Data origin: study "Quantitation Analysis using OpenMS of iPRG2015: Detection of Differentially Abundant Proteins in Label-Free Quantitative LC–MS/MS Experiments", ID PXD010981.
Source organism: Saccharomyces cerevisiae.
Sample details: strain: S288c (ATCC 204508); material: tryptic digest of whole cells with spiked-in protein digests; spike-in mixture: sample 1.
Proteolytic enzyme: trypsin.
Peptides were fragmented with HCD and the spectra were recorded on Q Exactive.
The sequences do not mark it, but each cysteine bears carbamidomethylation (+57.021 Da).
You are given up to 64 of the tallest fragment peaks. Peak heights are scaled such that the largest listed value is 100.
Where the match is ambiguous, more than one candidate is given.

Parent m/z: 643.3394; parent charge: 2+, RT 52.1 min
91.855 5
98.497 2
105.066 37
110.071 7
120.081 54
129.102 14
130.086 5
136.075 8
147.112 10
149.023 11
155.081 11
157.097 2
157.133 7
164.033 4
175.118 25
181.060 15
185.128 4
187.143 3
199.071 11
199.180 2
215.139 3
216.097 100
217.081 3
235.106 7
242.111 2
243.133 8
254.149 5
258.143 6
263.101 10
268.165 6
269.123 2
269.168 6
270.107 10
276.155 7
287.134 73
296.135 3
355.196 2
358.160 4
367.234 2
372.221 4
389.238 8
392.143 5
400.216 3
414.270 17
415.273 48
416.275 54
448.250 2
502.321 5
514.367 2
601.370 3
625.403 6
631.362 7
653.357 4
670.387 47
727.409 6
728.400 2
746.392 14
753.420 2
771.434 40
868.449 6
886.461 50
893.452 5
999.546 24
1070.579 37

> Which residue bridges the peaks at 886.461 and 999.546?
gap=113.085; residue=leucine or isoleucine (L/I); residue mass=113.084

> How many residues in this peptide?
Its length is 12 residues.

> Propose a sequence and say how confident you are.
SQAIDTPGVIER, probability 99%

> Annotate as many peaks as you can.
mz,ion
175.12,y1
670.39,y6
771.43,y7
886.46,y8
999.55,y9
1070.58,y10
216.10,b2
287.13,b3
400.22,b4
653.36,y6-NH3
753.42,y7-H2O
868.45,y8-H2O
199.07,b2-NH3
269.12,b3-H2O
270.11,b3-NH3
372.22,a4
129.10,internal-GV-CO
155.08,internal-PG
157.10,internal-GV
157.13,internal-AI-CO
185.13,internal-AI
215.14,internal-IE-CO
217.08,internal-DT
243.13,internal-IE
254.15,internal-PGV
355.20,internal-TPGV
367.23,internal-PGVI

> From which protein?
Transcriptional regulatory protein SIN3 (SIN3, P22579), residues 254 to 265.

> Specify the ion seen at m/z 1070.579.
The ion y10 gives the peak at m/z 1070.579; it corresponds to the last 10 residues (AIDTPGVIER), charge 1+.